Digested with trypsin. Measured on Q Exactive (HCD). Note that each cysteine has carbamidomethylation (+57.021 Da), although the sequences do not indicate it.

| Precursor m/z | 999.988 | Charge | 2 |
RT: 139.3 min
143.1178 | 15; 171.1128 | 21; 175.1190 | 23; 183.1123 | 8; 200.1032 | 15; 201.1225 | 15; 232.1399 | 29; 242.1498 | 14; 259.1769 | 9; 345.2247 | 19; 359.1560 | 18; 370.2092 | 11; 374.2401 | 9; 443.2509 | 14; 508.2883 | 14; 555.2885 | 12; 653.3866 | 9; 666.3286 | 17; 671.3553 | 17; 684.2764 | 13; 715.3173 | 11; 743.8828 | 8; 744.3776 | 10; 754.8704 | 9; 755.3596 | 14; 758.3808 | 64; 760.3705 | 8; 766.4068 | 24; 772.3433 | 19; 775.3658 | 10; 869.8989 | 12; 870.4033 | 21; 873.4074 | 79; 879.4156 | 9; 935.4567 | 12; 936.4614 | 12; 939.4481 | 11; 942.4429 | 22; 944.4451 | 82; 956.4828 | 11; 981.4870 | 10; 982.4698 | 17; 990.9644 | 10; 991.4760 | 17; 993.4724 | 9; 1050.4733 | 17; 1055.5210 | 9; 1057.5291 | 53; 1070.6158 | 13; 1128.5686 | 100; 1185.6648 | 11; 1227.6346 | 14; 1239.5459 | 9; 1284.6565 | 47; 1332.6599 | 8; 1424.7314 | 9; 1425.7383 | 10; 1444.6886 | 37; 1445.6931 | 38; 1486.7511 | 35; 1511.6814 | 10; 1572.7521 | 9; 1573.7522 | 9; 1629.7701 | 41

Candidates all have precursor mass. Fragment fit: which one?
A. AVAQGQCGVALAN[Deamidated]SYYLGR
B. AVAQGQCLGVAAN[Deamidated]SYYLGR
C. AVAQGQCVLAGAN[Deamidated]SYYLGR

A, sequence AVAQGQCGVALAN[Deamidated]SYYLGR.

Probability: 99%
Explained peaks:
143.1178,a2
171.1128,b2
175.1190,y1
200.1032,int(AQ)
232.1399,y2
242.1498,b3
345.2247,y3
370.2092,b4
508.2883,y4
555.2885,b6
671.3553,y5
715.3173,b7
758.3808,y6
772.3433,b8
870.4033,y16-H2O(2+)
873.4074,y7
879.4156,y16(2+)
942.4429,b10
944.4451,y8
991.4760,prec-NH3(2+)
1055.5210,b11
1057.5291,y9
1128.5686,y10
1227.6346,y11
1284.6565,y12
1444.6886,y13
1445.6931,y13 M+1
1572.7521,y14
1573.7522,y14 M+1
1629.7701,y15